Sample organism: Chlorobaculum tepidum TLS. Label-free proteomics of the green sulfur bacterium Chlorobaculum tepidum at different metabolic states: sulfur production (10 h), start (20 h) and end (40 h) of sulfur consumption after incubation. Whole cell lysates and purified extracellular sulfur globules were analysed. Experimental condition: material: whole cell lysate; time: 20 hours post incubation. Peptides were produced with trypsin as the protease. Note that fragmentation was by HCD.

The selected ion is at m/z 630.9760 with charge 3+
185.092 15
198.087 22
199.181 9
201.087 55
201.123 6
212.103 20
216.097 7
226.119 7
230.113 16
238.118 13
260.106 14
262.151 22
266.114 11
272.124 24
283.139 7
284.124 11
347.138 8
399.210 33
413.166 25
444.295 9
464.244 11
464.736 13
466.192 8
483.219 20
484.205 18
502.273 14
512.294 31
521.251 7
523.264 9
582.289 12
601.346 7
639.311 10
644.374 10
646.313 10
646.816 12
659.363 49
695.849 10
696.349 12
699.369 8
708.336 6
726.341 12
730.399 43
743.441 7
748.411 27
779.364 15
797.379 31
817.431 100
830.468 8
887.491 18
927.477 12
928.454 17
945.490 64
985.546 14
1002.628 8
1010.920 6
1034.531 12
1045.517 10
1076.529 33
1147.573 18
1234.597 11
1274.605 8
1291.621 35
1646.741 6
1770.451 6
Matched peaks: 198.087 = int QS-H2O | 201.087 = int AE | 212.103 = b2-H2O | 216.097 = int QS | 230.113 = b2 | 260.106 = int MQ | 262.151 = y2 | 272.124 = int AEA | 283.139 = b3-H2O | 284.124 = b3-NH3 | 347.138 = int MQS | 399.210 = y3 | 413.166 = b4-NH3 | 464.244 = y8-H2O++ | 464.736 = y8-NH3++ | 483.219 = b5-H2O | 484.205 = b5-NH3 | 512.294 = y4 | 582.289 = b6-H2O | 639.311 = b7-H2O | 646.313 = y12++ | 646.816 = y12++ M+1 | 659.363 = y5 | 695.849 = y13++ | 696.349 = y13++ M+1 | 726.341 = b8-H2O | 730.399 = y6 | 797.379 = b9-H2O | 817.431 = y7 | 927.477 = y8-H2O | 945.490 = y8 | 1076.529 = y9 | 1147.573 = y10 | 1234.597 = y11 | 1274.605 = y12-NH3 | 1291.621 = y12
ID: QTAEAVGSAMQSAFLHSR (prob. 0.99)
Formula: C79H127N25O27S; Bonds covered: 13 of 17; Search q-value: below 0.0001; From protein: Homoserine kinase (thrB, Q8KAW7); Position in protein: 283-300; Observed mass: 1889.906 Da